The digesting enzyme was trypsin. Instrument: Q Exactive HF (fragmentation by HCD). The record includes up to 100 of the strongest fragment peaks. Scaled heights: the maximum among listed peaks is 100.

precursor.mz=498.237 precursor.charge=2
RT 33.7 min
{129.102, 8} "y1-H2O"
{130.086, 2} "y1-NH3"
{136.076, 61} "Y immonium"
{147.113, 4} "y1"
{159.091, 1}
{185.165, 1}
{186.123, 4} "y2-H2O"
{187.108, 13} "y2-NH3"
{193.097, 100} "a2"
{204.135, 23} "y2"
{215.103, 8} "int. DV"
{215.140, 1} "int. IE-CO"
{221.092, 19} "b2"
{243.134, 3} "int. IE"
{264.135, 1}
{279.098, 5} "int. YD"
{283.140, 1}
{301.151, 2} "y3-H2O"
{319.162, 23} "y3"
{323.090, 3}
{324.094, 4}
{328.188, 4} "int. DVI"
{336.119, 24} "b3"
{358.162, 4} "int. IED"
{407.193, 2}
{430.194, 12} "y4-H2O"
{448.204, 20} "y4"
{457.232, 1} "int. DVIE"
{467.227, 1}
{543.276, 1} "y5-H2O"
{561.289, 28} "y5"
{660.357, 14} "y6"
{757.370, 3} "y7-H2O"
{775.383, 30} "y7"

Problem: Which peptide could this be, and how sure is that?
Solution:
#1 GYDVIEDGK | near certain, 99%

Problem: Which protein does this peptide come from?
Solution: Small ribosomal subunit protein uS8 (rpsH, Q18CH0), residues 48 to 56.

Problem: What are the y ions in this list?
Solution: y1, y2, y3, y4, y5, y6 and y7.

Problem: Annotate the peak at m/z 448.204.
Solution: It is y4 at m/z 448.204: the last 4 residues (EDGK), charge 1+.

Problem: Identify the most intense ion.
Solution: m/z 193.097 = a2; the first 2 residues (GY), charge 1+, minus CO.